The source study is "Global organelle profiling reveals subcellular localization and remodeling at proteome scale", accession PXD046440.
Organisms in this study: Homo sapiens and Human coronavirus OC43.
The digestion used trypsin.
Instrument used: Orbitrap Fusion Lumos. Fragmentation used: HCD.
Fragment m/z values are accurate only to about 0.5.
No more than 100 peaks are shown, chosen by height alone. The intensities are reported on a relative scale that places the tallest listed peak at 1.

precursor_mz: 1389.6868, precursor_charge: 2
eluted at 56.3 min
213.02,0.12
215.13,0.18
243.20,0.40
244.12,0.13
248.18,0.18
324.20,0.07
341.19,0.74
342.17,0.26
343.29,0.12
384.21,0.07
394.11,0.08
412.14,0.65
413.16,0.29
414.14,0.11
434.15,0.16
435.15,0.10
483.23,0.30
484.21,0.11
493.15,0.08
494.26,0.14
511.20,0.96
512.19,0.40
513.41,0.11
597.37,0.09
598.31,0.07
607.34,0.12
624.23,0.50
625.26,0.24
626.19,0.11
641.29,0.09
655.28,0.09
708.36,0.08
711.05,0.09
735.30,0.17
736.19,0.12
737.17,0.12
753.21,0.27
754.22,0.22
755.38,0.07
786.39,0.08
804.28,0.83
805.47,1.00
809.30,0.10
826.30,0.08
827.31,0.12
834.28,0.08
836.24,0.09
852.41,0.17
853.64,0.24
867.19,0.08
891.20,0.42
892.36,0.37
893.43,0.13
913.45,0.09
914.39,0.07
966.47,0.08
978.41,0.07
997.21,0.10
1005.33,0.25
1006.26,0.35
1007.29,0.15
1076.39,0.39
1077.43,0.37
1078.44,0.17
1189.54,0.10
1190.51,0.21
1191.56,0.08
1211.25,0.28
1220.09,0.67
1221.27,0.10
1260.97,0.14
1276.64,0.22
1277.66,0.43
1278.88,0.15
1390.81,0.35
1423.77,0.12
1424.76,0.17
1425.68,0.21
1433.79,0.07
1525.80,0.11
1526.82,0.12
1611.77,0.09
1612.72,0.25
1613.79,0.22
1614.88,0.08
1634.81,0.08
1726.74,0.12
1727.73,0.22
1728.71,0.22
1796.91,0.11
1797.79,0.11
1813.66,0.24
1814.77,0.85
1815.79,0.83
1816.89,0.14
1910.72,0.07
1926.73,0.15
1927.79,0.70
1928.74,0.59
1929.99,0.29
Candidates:
1. ELVPDQAVISDSTFSLANSPGSESVTK 95%
Modified residues: none
Elemental formula: C119H192N30O46
Calculated monoisotopic mass: 2777.3607 Da
Error: -0.6 ppm
Explained intensity: 20%
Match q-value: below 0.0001
Protein match: A-kinase anchor protein 13 (AKAP13, Q12802)
Taxon: Homo sapiens
Observed mass: 2777.359 Da
Fragment ions:
248.18	y2 +TK
434.15	y4 +SV
804.28	y8
891.20	y9 +S
1005.33	y10 +N
1076.39	y11 +A
1189.54	y12 +L
1276.64	y13 +S
1423.77	y14 +F
1611.77	y16 +ST
1726.74	y17 +D
1813.66	y18 +S
1926.73	y19 +I
243.20	b2 +EL
753.21	b7
852.41	b8 +V
786.39	y8-H2O
324.20	b3-H2O
735.30	b7-H2O
834.28	b8-H2O
215.13	a2